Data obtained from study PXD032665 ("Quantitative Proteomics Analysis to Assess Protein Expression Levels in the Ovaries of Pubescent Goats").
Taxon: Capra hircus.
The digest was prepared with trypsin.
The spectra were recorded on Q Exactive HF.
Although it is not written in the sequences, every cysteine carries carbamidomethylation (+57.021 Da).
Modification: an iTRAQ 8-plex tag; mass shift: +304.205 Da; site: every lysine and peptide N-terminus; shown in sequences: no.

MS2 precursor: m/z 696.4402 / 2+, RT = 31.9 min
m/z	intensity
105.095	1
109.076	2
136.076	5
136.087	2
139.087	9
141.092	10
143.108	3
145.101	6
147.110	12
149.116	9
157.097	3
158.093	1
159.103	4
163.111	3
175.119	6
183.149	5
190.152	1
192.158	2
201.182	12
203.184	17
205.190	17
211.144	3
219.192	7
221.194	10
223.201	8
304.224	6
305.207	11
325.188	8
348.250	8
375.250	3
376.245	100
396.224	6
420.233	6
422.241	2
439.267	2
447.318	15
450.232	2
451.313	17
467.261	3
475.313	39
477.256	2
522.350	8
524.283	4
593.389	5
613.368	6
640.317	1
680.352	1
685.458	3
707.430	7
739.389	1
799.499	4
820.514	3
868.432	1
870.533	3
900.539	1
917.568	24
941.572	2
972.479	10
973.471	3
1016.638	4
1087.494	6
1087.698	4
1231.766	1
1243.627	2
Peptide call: AVPLNAAK, probability 99%
Molecular formula: C49[13C]14H110N16[15N]2O16 | Monoisotopic mass: 1390.8758 Da | Precursor mass error: -7.1 ppm | Intensity explained: 55% | Neutral mass: 1390.866 Da | Residues the ladder does not order: none
Peak annotations:
ion	m/z
internal PL-CO	183.149
internal PL	211.144
internal PLN	325.188
a1	348.250
b1	376.245
internal PLNA	396.224
a2	447.318
y1	451.313
internal PLNAA	467.261
b2	475.313
y2	522.350
y3	593.389
b4	685.458
y4	707.430
b5	799.499
y5	820.514
b6	870.533
y6-NH3	900.539
y6	917.568
b7	941.572
y7	1016.638